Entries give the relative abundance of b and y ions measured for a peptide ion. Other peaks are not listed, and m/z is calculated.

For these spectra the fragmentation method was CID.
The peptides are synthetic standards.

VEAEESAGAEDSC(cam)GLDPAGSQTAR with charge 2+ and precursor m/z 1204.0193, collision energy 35
475.262 : 2 = y4
558.241 : 2 = b5
562.294 : 3 = y5
619.316 : 15 = y6
690.353 : 2 = y7
716.310 : 3 = b7
773.331 : 1 = b8
787.406 : 100 = y8
844.368 : 6 = b9
902.433 : 35 = y9
925.403 : 2 = y19^2
973.411 : 6 = b10
989.924 : 2 = y20^2
1015.517 : 3 = y10
1054.445 : 4 = y21^2
1072.538 : 18 = y11
1088.438 : 8 = b11
1089.964 : 8 = y22^2
1175.470 : 4 = b12
1232.569 : 8 = y12
1319.601 : 16 = y13
1335.500 : 4 = b13
1392.522 : 4 = b14
1434.628 : 15 = y14
1505.606 : 13 = b15
1563.670 : 14 = y15
1620.633 : 34 = b16
1634.708 : 5 = y16
1691.729 : 17 = y17
1762.766 : 5 = y18
1788.723 : 6 = b18
1845.744 : 1 = b19
1849.798 : 5 = y19

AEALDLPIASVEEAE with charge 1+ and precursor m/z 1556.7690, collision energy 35
500.235 : 2 = b5
613.319 : 8 = b6
663.283 : 2 = y6
710.372 : 9 = b7
734.320 : 6 = y7
823.456 : 16 = b8
894.493 : 31 = b9
944.457 : 100 = y9
981.525 : 18 = b10
1057.541 : 26 = y10
1080.594 : 19 = b11
1172.568 : 3 = y11
1209.636 : 27 = b12
1285.652 : 5 = y12
1338.679 : 49 = b13
1356.689 : 9 = y13
1409.716 : 76 = b14

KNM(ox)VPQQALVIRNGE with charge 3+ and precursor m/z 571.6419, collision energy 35
243.145 : 1 = b2
245.128 : 6 = b4^2
294.659 : 2 = y5^2
319.125 : 5 = y3
344.193 : 8 = y6^2
357.684 : 3 = b6^2
390.181 : 3 = b3
400.735 : 9 = y7^2
421.713 : 17 = b7^2
436.253 : 6 = y8^2
457.232 : 59 = b8^2
475.226 : 29 = y4
489.249 : 59 = b4
500.283 : 8 = y9^2
513.774 : 100 = b9^2
563.308 : 70 = b10^2
586.302 : 1 = b5
588.310 : 82 = y5
612.838 : 35 = y11^2
619.850 : 33 = b11^2
662.373 : 3 = y12^2
687.378 : 73 = y6
697.900 : 42 = b12^2
714.360 : 7 = b6
735.890 : 1 = y13^2
754.922 : 13 = b13^2
783.433 : 47 = b14^2
792.912 : 20 = y14^2
800.462 : 35 = y7
842.419 : 4 = b7
871.500 : 11 = y8
913.456 : 9 = b8
999.558 : 3 = y9
1026.540 : 5 = b9

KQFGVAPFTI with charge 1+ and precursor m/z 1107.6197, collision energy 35
461.251 : 1 = b4
477.271 : 26 = y4
548.308 : 14 = y5
560.319 : 20 = b5
631.356 : 100 = b6
704.398 : 4 = y7
728.409 : 3 = b7
851.466 : 21 = y8
875.477 : 35 = b8
976.525 : 54 = b9
979.525 : 15 = y9

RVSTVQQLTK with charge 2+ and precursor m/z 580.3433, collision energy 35
248.160 : 45 = y2
256.177 : 4 = b2
272.166 : 4 = b5^2
336.195 : 12 = b6^2
343.209 : 10 = b3
361.245 : 20 = y3
400.225 : 29 = b7^2
409.243 : 2 = y7^2
444.257 : 13 = b4
456.767 : 13 = b8^2
489.303 : 16 = y4
507.291 : 59 = b9^2
543.325 : 56 = b5
617.362 : 8 = y5
671.383 : 61 = b6
716.430 : 2 = y6
799.442 : 91 = b7
817.478 : 3 = y7
904.510 : 7 = y8
912.526 : 100 = b8
1003.578 : 13 = y9
1013.574 : 61 = b9

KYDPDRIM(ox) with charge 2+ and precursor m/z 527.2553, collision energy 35
275.636 : 4 = y4^2
279.137 : 1 = y2
292.166 : 6 = b2
324.163 : 2 = y5^2
381.676 : 1 = y6^2
388.190 : 2 = b6^2
407.193 : 44 = b3
435.238 : 7 = y3
444.732 : 3 = b7^2
463.208 : 9 = y7^2
504.245 : 3 = b4
550.265 : 2 = y4
619.272 : 5 = b5
647.318 : 100 = y5
762.345 : 32 = y6
775.373 : 1 = b6
888.457 : 2 = b7
925.408 : 39 = y7

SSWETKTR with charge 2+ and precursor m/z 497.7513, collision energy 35
175.071 : 11 = b2
276.167 : 13 = y2
317.680 : 3 = y5^2
360.172 : 1 = b6^2
361.151 : 4 = b3
404.262 : 14 = y3
410.719 : 100 = y6^2
454.235 : 20 = y7^2
490.193 : 9 = b4
505.309 : 46 = y4
591.241 : 4 = b5
634.352 : 47 = y5
719.336 : 3 = b6
820.384 : 27 = b7

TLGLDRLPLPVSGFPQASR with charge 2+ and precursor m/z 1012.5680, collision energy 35
523.275 : 2 = y10^2
538.827 : 2 = b10^2
558.299 : 5 = y5
588.361 : 1 = b11^2
628.343 : 3 = y12^2
656.373 : 10 = b6
660.388 : 2 = b13^2
684.885 : 2 = y13^2
705.368 : 2 = y6
762.936 : 100 = y14^2
769.457 : 5 = b7
782.448 : 2 = b15^2
820.449 : 8 = y15^2
846.478 : 3 = b16^2
849.421 : 7 = y8
866.509 : 2 = b8
876.991 : 5 = y16^2
881.996 : 3 = b17^2
905.502 : 9 = y17^2
925.512 : 2 = b18^2
948.490 : 11 = y9
962.044 : 5 = y18^2
979.594 : 13 = b9
1045.542 : 19 = y10
1076.646 : 1 = b10
1158.627 : 2 = y11
1175.715 : 4 = b11
1255.679 : 31 = y12
1262.747 : 3 = b12
1319.768 : 3 = b13
1368.763 : 11 = y13
1466.837 : 8 = b14
1850.017 : 4 = b18